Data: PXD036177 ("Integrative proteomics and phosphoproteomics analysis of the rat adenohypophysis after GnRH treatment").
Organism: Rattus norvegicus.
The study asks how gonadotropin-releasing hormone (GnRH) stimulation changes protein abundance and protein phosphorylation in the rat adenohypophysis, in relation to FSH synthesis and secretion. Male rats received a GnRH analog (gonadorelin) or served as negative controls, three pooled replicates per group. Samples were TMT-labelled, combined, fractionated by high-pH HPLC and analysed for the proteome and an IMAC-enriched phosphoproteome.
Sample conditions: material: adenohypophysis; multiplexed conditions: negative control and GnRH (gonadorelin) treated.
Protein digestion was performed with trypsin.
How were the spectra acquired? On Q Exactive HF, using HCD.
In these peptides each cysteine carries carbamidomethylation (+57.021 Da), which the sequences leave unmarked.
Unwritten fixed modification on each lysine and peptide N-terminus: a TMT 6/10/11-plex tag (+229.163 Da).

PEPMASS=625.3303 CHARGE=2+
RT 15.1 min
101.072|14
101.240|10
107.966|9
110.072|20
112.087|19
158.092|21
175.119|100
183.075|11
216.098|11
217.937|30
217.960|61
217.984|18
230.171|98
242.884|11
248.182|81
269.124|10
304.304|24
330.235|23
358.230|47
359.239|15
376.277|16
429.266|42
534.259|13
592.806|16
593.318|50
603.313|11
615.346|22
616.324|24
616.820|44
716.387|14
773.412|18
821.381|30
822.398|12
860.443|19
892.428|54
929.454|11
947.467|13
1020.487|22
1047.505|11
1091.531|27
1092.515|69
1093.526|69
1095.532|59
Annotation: immonium Q 101.072 | immonium R-NH3 112.087 | y(1)-NH3 158.092 | y(1) 175.119 | cleaved tag 230.171 | a(1) 330.235 | b(1) 358.230 | b(2) 429.266 | y(5) 534.259 | b(3) 615.346 | precursor-H2O²⁺ 616.324 | precursor-NH3²⁺ 616.820 | b(4) 716.387 | b(5) 773.412 | y(7) 821.381 | b(6) 860.443 | y(8) 892.428 | b(7)-H2O 929.454 | b(7) 947.467
Best match: QAWTGSSQR [very strong]
Mods: only the fixed ones | Formula: C50[13C]4H85N16[15N]O17 | Cleavages seen: 8 of 8 | Protein: Voltage-dependent L-type calcium channel subunit beta-3 (Cacnb3, P54287) | Protein's organism: Rattus norvegicus | Residues whose order the peaks leave open: none